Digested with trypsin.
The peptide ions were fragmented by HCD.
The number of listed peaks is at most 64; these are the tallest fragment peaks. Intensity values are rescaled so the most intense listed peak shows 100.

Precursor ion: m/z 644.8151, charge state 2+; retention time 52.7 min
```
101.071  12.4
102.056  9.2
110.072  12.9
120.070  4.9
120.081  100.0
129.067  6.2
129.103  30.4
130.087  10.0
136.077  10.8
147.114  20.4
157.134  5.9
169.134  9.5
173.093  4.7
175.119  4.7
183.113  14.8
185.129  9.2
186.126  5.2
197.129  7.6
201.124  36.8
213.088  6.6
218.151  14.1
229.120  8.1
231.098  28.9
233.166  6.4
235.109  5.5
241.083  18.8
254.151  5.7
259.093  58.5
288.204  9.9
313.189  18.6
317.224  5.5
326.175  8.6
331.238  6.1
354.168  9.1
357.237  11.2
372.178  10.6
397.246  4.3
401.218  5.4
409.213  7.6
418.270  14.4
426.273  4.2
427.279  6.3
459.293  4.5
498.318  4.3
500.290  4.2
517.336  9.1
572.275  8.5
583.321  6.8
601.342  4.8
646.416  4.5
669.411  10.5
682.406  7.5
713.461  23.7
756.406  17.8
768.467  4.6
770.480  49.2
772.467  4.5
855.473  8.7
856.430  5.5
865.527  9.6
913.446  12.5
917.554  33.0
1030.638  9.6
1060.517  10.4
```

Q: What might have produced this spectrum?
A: EVFGGNIYFDK [0.99]

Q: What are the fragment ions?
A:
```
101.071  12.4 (n/a)
102.056  9.2 (a1)
110.072  12.9 (n/a)
120.070  4.9 (n/a)
120.081  100.0 (F immonium)
129.067  6.2 (n/a)
129.103  30.4 (y1-H2O)
130.087  10.0 (y1-NH3)
136.077  10.8 (Y immonium)
147.114  20.4 (y1)
157.134  5.9 (n/a)
169.134  9.5 (n/a)
173.093  4.7 (n/a)
175.119  4.7 (n/a)
183.113  14.8 (n/a)
185.129  9.2 (n/a)
186.126  5.2 (n/a)
197.129  7.6 (n/a)
201.124  36.8 (a2)
213.088  6.6 (n/a)
218.151  14.1 (n/a)
229.120  8.1 (b2)
231.098  28.9 (n/a)
233.166  6.4 (n/a)
235.109  5.5 (n/a)
241.083  18.8 (n/a)
254.151  5.7 (n/a)
259.093  58.5 (n/a)
288.204  9.9 (n/a)
313.189  18.6 (n/a)
317.224  5.5 (n/a)
326.175  8.6 (n/a)
331.238  6.1 (n/a)
354.168  9.1 (n/a)
357.237  11.2 (n/a)
372.178  10.6 (n/a)
397.246  4.3 (n/a)
401.218  5.4 (n/a)
409.213  7.6 (y3)
418.270  14.4 (n/a)
426.273  4.2 (n/a)
427.279  6.3 (n/a)
459.293  4.5 (n/a)
498.318  4.3 (n/a)
500.290  4.2 (n/a)
517.336  9.1 (n/a)
572.275  8.5 (y4)
583.321  6.8 (n/a)
601.342  4.8 (n/a)
646.416  4.5 (n/a)
669.411  10.5 (n/a)
682.406  7.5 (n/a)
713.461  23.7 (n/a)
756.406  17.8 (n/a)
768.467  4.6 (n/a)
770.480  49.2 (n/a)
772.467  4.5 (n/a)
855.473  8.7 (n/a)
856.430  5.5 (y7)
865.527  9.6 (n/a)
913.446  12.5 (y8)
917.554  33.0 (n/a)
1030.638  9.6 (n/a)
1060.517  10.4 (y9)
```
Probable co-eluting peptide: EEIFGPVVTVAK (2+, m/z 644.87): 218.151 [y2] | 259.093 [b2] | 372.178 [b3] | 418.270 [y4] | 517.336 [y5] | 713.461 [y7] | 770.480 [y8] | 917.554 [y9] | 1030.638 [y10]